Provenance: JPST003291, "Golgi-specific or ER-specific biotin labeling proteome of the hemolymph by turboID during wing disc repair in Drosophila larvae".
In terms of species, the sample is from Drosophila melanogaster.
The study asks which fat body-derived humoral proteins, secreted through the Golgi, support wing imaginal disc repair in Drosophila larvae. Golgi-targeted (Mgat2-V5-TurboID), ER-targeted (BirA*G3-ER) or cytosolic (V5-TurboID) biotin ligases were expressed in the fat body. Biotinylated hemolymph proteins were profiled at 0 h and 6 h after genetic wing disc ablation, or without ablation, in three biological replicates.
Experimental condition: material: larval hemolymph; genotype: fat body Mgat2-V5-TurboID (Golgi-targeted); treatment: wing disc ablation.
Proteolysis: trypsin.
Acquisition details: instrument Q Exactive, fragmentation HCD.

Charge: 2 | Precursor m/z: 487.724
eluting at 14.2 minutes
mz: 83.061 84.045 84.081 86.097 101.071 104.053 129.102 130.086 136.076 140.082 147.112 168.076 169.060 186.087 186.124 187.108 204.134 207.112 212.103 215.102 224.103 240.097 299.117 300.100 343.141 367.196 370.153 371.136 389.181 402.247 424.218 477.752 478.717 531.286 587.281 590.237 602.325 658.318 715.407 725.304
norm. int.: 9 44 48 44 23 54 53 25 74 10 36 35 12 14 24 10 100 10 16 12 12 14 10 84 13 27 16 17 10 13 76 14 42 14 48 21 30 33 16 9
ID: QGMAYGYGK
ID confidence: very high
PTMs: none
Formula: C43H63N11O13S
Backbone bonds with an ion: 7 of 8
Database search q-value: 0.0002
Source protein: Larval serum protein 1 alpha chain (Lsp1alpha, P11995)
Measured neutral mass: 973.433 Da
Stretches of unproven order: Q1-G2
Identified fragments:
84.045 imm Q-NH3
84.081 imm K-NH3
101.071 a1
104.053 imm M
129.102 y1-H2O
130.086 y1-NH3
136.076 imm Y
147.112 y1
168.076 b2-H2O
169.060 b2-NH3
186.087 b2
186.124 y2-H2O
187.108 y2-NH3
204.134 y2
299.117 b3-H2O
300.100 b3-NH3
367.196 y3
370.153 b4-H2O
371.136 b4-NH3
424.218 y4
478.717 parent-H2O++
587.281 y5
590.237 b6-H2O
658.318 y6
Further peaks fit a co-eluting peptide: QEIAEINR (2+), giving y3 402.247, y4 531.286, y5 602.325, y6 715.407